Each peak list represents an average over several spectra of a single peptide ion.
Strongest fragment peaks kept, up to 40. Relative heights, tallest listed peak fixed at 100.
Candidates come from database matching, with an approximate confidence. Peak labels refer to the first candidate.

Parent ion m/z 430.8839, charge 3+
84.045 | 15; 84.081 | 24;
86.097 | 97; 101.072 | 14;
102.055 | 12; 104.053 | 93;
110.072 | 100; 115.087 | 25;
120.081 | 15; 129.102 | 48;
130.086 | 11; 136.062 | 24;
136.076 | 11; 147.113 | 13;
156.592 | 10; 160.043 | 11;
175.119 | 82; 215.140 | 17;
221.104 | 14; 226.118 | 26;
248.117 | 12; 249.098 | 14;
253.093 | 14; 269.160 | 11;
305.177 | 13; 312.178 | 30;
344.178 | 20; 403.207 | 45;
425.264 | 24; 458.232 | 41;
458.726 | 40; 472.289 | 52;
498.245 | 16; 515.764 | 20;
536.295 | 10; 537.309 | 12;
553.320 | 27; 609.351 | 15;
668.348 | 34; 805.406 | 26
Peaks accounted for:
y1 175.119
y2 312.178
y2^2+ 156.592
y3 425.264
y4 553.320
y5 668.348
y6 805.406
y6^2+ 403.207
y8^2+ 515.764
y8^3+ 344.178
y4-NH3 536.295
y7-H2O^2+ 458.232
y7-NH3^2+ 458.726
internal PQ 226.118
internal HD 253.093
Q-NH3 immonium 84.045
L/I immonium 86.097
Q immonium 101.072
M immonium 104.053
H immonium 110.072
First choice: IM[Oxidation]PQHDQLHR
How sure: high
Mods: oxidation on M2 | Intensity explained: 67% | Bond coverage: 7 of 9 | Residues the ladder does not order: I1-M2, P3-Q4

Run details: The sample derives from Escherichia coli. Spectra were acquired by HCD fragmentation.